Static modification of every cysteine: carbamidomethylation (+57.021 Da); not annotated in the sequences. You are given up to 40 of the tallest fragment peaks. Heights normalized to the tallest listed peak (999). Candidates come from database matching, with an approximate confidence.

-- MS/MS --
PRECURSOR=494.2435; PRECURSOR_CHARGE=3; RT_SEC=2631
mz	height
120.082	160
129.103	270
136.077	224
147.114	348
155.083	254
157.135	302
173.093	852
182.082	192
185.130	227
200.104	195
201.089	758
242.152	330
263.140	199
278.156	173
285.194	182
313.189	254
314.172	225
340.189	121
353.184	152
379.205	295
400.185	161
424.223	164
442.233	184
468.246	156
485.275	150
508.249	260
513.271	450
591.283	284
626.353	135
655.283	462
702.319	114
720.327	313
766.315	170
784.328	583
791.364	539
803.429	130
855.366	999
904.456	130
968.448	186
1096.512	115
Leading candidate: AELAGALAEM(ox)ETMK
Estimated confidence: firm, 99%
PTMs: oxidation on M10
Chemical formula: C61H105N15O23S2
Monoisotopic mass: 1479.6949 Da
Precursor mass error: +9.3 ppm
Bond coverage: 12 of 13
Protein: Rab GTPase-binding effector protein 2 (RABEP2, Q9H5N1)
Protein positions: 45-58
Species: Homo sapiens
Order taken from the database: A1-E2
Matched peaks:
129.103 y1-H2O
147.114 y1
157.135 int LA-CO
173.093 a2
185.130 int LA
200.104 int AGA
201.089 b2
242.152 int LAG
278.156 y2
313.189 int LAGA
314.172 b3
379.205 y3
424.223 b5-H2O
442.233 b5
485.275 a6
508.249 y4
513.271 b6
591.283 y5-CH4SO
626.353 b7
655.283 y5
720.327 y6-CH4SO
766.315 y6-H2O
784.328 y6
791.364 y7-CH4SO
855.366 y7
904.456 y8-CH4SO
968.448 y8
1096.512 y10

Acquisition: Sample origin: Homo sapiens. The protease used was trypsin. Precursor fragmentation: HCD.